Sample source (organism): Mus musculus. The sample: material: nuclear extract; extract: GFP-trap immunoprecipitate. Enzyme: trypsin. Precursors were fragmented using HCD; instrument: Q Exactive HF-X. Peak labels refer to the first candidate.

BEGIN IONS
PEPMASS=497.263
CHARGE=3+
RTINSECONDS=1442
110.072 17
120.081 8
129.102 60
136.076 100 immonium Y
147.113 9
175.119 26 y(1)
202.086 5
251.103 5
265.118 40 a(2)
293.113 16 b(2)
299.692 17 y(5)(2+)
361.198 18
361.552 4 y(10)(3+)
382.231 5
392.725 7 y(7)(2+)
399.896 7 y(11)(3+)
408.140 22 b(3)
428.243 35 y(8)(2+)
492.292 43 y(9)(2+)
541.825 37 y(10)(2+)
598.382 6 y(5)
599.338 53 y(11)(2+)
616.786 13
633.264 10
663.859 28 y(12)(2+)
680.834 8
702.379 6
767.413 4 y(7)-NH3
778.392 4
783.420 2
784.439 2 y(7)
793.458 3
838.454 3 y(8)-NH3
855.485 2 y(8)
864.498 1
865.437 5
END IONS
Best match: YEDVKAGEPVRAR (almost certain)
Elemental formula: C64H104N20O21
Explained intensity: 72%
Cleavages seen: 8 of 12
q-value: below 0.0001
Taxon: Mus musculus
Order not shown by the fragments: G7-E8, P9-A12